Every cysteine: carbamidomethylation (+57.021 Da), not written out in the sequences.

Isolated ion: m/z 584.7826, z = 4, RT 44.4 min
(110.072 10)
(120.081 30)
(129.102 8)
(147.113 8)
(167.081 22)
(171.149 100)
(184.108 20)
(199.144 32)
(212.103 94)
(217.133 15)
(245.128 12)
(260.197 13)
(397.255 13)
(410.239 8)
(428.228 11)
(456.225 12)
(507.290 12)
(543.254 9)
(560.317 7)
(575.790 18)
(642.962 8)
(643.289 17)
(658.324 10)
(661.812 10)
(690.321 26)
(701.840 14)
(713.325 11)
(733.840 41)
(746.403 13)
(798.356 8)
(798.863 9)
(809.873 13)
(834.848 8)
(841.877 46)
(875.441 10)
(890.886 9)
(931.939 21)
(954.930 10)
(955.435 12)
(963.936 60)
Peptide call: VVPNPFSESGGDM[Oxidation]KEWYHIK
Probability: 99%
Molecular formula: C106H154N26O32S
Monoisotopic mass: 2335.0943 Da
From protein: DNA ligase 3 (LIG3, P49916)
Measured neutral mass: 2335.101 Da
Annotation:
(110.072 10) = immonium H
(120.081 30) = immonium F
(129.102 8) = y1-H2O
(147.113 8) = y1
(167.081 22) = unassigned
(171.149 100) = a2
(184.108 20) = int(PN-CO)
(199.144 32) = b2
(212.103 94) = int(PN)
(217.133 15) = int(PF-CO)
(245.128 12) = int(PF)
(260.197 13) = y2
(397.255 13) = y3
(410.239 8) = b4
(428.228 11) = unassigned
(456.225 12) = int(PNPF)
(507.290 12) = b5
(543.254 9) = int(PNPFS)
(560.317 7) = y4
(575.790 18) = y8 2+
(642.962 8) = y16 3+
(643.289 17) = unassigned
(658.324 10) = y11-CH4SO 2+
(661.812 10) = y10 2+
(690.321 26) = y11 2+
(701.840 14) = y12-CH4SO 2+
(713.325 11) = y18 3+
(733.840 41) = y12 2+
(746.403 13) = y5
(798.356 8) = y13 2+
(798.863 9) = y13 2+ iso1
(809.873 13) = y14-CH4SO 2+
(834.848 8) = unassigned
(841.877 46) = y14 2+
(875.441 10) = y6
(890.886 9) = unassigned
(931.939 21) = y16-CH4SO 2+
(954.930 10) = y16-H2O 2+
(955.435 12) = y16-H2O 2+ iso1
(963.936 60) = y16 2+

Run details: Sample source (organism): Homo sapiens. Proteolytic enzyme: trypsin. The fragmentation method was HCD.